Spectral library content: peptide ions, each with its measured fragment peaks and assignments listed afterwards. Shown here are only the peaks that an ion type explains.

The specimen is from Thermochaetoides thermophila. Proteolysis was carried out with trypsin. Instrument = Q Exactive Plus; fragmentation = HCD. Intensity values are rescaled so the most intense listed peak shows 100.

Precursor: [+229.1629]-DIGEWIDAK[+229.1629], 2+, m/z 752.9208
```text
> [159.091, 12] [imm W]
> [230.169, 100] [intact tag]
> [345.196, 49] [b1]
> [376.274, 50] [y1]
> [430.285, 14] [a2]
> [447.311, 90] [y2]
> [458.280, 19] [b2]
> [515.301, 12] [b3]
> [562.339, 29] [y3]
> [616.349, 8] [a4]
> [644.345, 37] [b4]
> [675.421, 14] [y4]
> [743.917, 13] [precursor-H2O++]
> [830.421, 23] [b5]
> [861.501, 30] [y5]
> [943.504, 14] [b6]
> [1047.564, 38] [y7]
> [1058.533, 74] [b7]
> [1129.574, 8] [b8]
> [1130.576, 11] [b8 isotope]
> [1160.652, 16] [y8]
```
Match confidence: 99%

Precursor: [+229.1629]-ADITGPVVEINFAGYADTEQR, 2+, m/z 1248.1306
```text
> [175.119, 11] [y1]
> [230.169, 26] [intact tag]
> [254.149, 2] [int. GPV]
> [273.212, 9] [a1]
> [286.150, 7] [y2-NH3]
> [301.206, 13] [b1]
> [303.176, 21] [y2]
> [416.233, 100] [b2]
> [432.218, 2] [y3]
> [501.322, 6] [a3]
> [529.317, 38] [b3]
> [533.266, 47] [y4]
> [602.370, 5] [a4]
> [612.354, 4] [b4-H2O]
> [630.364, 39] [b4]
> [631.264, 3] [y5-NH3]
> [648.294, 5] [y5]
> [659.393, 3] [a5]
> [669.373, 4] [b5-H2O]
> [687.386, 34] [b5]
> [702.305, 2] [y6-NH3]
> [719.331, 7] [y6]
> [784.436, 4] [b6]
> [855.510, 15] [a7]
> [882.392, 5] [y7]
> [883.507, 27] [b7]
> [922.382, 2] [y8-NH3]
> [939.413, 15] [y8]
> [954.581, 5] [a8]
> [982.573, 22] [b8]
> [1010.454, 14] [y9]
> [1083.622, 3] [a9]
> [1111.617, 26] [b9]
> [1157.518, 10] [y10]
> [1224.698, 11] [b10]
> [1239.132, 16] [precursor-H2O++]
> [1271.558, 18] [y11]
> [1338.743, 7] [b11]
> [1384.643, 17] [y12]
> [1457.813, 4] [a12]
> [1485.807, 4] [b12]
> [1496.663, 3] [y13-NH3]
> [1513.684, 12] [y13]
> [1556.844, 3] [b13]
> [1612.751, 8] [y14]
> [1808.876, 5] [y16]
> [1865.894, 6] [y17]
```
Match confidence: 99%

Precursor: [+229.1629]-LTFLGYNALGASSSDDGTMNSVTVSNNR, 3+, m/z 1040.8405
```text
> [120.081, 29] [imm F]
> [136.075, 74] [imm Y]
> [175.119, 48] [y1]
> [230.169, 100] [intact tag]
> [315.259, 16] [a1]
> [335.133, 15] [int. GYN]
> [444.302, 16] [b2]
> [490.235, 99] [y4]
> [589.308, 22] [y5]
> [591.372, 31] [b3]
> [690.350, 95] [y6]
> [704.455, 46] [b4]
> [761.474, 84] [b5]
> [789.419, 24] [y7]
> [876.458, 40] [y8]
> [924.540, 54] [b6]
> [990.493, 38] [y9]
> [1038.585, 66] [b7]
> [1104.511, 16] [y10-NH3]
> [1109.619, 94] [b8]
> [1121.538, 27] [y10]
> [1222.711, 65] [b9]
> [1279.604, 37] [y12]
> [1279.727, 27] [b10]
> [1350.752, 27] [b11]
> [1394.644, 17] [y13]
> [1596.704, 14] [y15]
```
Match confidence: 99%